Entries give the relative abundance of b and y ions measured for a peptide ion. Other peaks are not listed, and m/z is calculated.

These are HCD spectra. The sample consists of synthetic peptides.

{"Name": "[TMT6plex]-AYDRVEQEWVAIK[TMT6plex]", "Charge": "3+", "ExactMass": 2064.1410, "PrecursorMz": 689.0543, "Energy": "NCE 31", "mz_array": [301.207,368.203,376.276,482.258,489.360,546.288,560.397,579.298,610.809,659.465,703.849,743.933,753.383,788.901,845.444,845.545,882.978,974.587,1102.646,1220.611,1505.759,1576.796,1689.880], "intensity_array": [8,11,51,45,41,14,100,25,96,48,71,61,83,68,20,23,19,4,14,9,4,4,3], "ann": ["b1","b4++","y1","b6++","y2","b7++","y3","b3","b8++","y4","b9++","y10++","b10++","b11++","b12++","y5","y12++","y6","y7","b8","b10","b11","b12"]}

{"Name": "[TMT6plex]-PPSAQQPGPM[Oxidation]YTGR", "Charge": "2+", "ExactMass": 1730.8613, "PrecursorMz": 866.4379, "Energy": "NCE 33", "mz_array": [175.119,232.140,327.223,333.188,424.276,496.251,511.308,582.345,710.403,740.340,797.361,838.462,894.414,935.515,992.536,1022.472,1089.589,1150.531,1221.568,1236.624,1308.600,1405.653,1557.757], "intensity_array": [16,15,11,8,2,10,13,20,31,2,2,100,19,2,13,4,1,3,1,1,2,10,2], "ann": ["y1","y2","b1","y3","b2","y4","b3","b4","b5","y6","y7","b6","y8","b7","b8","y9","b9","y10","y11","b10","y12","y13","b13"]}

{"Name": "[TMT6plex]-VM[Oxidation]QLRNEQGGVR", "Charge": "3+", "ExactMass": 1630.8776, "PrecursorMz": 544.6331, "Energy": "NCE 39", "mz_array": [175.119,329.239,388.230,476.274,516.289,645.331,679.856,759.374], "intensity_array": [100,17,33,17,50,17,17,33], "ann": ["y1","b1","y4","b2","y5","y6","b10++","y7"]}

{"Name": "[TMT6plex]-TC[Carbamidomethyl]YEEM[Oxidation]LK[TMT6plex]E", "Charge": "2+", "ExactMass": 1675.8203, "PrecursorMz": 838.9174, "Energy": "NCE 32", "mz_array": [331.218,491.249,505.318,618.402,654.312,765.391,783.354,894.480,912.397,1023.523,1059.432,1172.516,1186.586,1346.617], "intensity_array": [74,40,57,40,29,100,62,19,57,12,14,12,12,7], "ann": ["b1","b2","y2","y3","b3","b8++","b4","y5","b5","y6","b6","b7","y7","y8"]}

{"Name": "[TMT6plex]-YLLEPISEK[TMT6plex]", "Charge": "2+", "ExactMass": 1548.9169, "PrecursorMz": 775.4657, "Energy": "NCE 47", "mz_array": [376.276,393.234,505.318,506.318,592.350,619.402,705.434,748.444,802.487,845.497,931.530], "intensity_array": [24,100,11,52,14,15,2,8,9,1,1], "ann": ["y1","b1","y2","b2","y3","b3","y4","b4","y5","b5","y6"]}

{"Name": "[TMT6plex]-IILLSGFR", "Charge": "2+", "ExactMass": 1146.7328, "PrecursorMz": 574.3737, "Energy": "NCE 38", "mz_array": [175.119,322.187,343.254,379.209,456.338,466.241,569.422,579.325,682.506,692.409,769.539,805.493,826.560], "intensity_array": [84,4,100,9,61,18,91,25,48,38,29,94,41], "ann": ["y1","y2","b1","y3","b2","y4","b3","y5","b4","y6","b5","y7","b6"]}

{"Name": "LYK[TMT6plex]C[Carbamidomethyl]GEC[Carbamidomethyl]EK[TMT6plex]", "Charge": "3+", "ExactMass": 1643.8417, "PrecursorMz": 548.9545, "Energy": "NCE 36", "mz_array": [277.155,317.710,333.178,376.276,426.236,490.757,505.318,634.413,665.349,684.854,766.386,794.392,851.413,980.507,1011.444], "intensity_array": [8,4,16,79,3,4,56,30,100,87,27,25,37,9,15], "ann": ["b2","b3++","y3++","y1","b5++","b6++","y2","b3","y3","y7++","y8++","y4","y5","b6","y6"]}

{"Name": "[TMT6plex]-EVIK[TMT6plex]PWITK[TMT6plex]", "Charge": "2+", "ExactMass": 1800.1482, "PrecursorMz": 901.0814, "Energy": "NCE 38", "mz_array": [359.213,376.276,458.281,464.815,477.323,571.365,590.407,606.381,615.902,662.923,672.444,713.447,721.979,776.487,873.540,928.623,1211.755,1230.797,1324.839,1343.881,1425.887,1442.950], "intensity_array": [41,35,46,6,40,34,17,13,15,6,9,2,10,9,100,63,6,11,5,5,2,4], "ann": ["b1","y1","b2","b4++","y2","b3","y3","b6++","y6++","b7++","y7++","b8++","y8++","y4","y5","b4","b6","y6","b7","y7","b8","y8"]}

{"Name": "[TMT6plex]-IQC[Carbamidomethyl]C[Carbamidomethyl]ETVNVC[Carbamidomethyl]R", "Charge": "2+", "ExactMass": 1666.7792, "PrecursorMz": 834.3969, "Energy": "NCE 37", "mz_array": [175.119,335.150,343.254,434.218,471.313,548.261,631.344,647.329,748.377,791.374,877.420,920.417,1021.464,1037.450,1120.533,1197.481,1234.576,1325.540], "intensity_array": [97,26,100,16,61,19,26,10,39,16,10,29,32,13,10,13,13,19], "ann": ["y1","y2","b1","y3","b2","y4","b3","y5","y6","b4","y7","b5","b6","y8","b7","y9","b8","y10"]}

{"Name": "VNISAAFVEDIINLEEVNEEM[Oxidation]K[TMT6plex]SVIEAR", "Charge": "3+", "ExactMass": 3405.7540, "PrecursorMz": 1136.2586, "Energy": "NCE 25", "mz_array": [214.119,327.203,414.235,485.272,556.309,703.377,802.446,889.961,954.483,1046.515,1068.046,1124.588,1159.599,1181.130,1238.644,1303.165,1352.699,1426.234,1461.752,1497.271,1540.787], "intensity_array": [77,23,8,15,38,31,23,15,15,15,38,62,15,23,46,100,85,62,46,15,31], "ann": ["b2","b3","b4","b5","b6","b7","b8","y13++","y14++","b10","y16++","y17++","b11","y18++","y19++","y20++","y21++","y22++","y23++","y24++","y25++"]}

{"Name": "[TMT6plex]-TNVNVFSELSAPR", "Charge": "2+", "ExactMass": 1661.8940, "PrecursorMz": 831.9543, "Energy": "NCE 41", "mz_array": [175.119,272.172,331.218,343.209,430.241,445.261,543.325,544.329,658.372,672.367,757.441,759.400,904.509,906.468,991.541,1005.536,1119.579,1120.584,1218.648,1233.668,1320.700,1332.691], "intensity_array": [28,47,45,18,15,71,45,52,100,6,66,13,21,21,13,12,22,35,10,4,3,12], "ann": ["y1","y2","b1","y3","y4","b2","y5","b3","b4","y6","b5","y7","b6","y8","b7","y9","y10","b8","y11","b9","b10","y12"]}

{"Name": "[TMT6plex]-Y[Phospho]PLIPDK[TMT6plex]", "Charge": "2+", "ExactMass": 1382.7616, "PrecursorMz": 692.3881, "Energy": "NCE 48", "mz_array": [376.276,473.200,491.303,570.253,588.355,683.337,701.440,796.421,911.576], "intensity_array": [100,86,11,25,84,35,7,6,4], "ann": ["y1","b1","y2","b2","y3","b3","y4","b4","y6"]}

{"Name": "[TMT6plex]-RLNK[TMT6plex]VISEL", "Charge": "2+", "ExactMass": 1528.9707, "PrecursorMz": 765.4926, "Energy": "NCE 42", "mz_array": [132.102,386.271,485.832,499.355,535.366,591.908,613.398,635.424,699.945,970.656,1031.630,1144.714], "intensity_array": [6,63,81,17,100,51,65,30,46,8,16,19], "ann": ["y1","b1","b4++","b2","b5++","b6++","b3","b7++","b8++","b4","y7","y8"]}

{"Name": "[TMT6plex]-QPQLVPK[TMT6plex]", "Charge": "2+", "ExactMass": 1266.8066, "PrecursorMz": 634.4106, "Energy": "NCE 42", "mz_array": [358.229,376.276,455.282,473.328,572.397,583.340,685.481,696.424,795.493,910.592], "intensity_array": [71,14,2,100,8,9,3,11,7,7], "ann": ["b1","y1","b2","y2","y3","b3","y4","b4","b5","y6"]}